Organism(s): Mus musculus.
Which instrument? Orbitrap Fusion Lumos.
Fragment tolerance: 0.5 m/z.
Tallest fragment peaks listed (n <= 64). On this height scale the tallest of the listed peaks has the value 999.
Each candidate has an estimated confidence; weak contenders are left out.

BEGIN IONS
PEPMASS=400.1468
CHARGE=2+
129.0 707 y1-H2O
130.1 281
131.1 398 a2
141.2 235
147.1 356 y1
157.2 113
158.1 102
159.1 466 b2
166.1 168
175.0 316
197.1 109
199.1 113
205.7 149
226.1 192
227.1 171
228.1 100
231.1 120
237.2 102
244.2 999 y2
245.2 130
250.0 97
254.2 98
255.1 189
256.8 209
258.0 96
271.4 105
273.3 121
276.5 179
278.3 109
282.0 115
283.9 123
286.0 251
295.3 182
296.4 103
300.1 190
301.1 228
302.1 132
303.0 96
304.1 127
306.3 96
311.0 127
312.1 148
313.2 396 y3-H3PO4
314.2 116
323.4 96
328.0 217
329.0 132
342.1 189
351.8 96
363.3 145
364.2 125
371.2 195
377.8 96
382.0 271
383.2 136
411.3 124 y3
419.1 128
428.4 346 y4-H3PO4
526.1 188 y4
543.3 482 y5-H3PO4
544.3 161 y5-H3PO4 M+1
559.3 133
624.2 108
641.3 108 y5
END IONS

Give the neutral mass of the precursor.
Computed: 798.279 Da. Method: (m/z − 1.00728) × 2.

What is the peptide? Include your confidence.
GTDDS(+79.97)PK
Confidence in the match: firm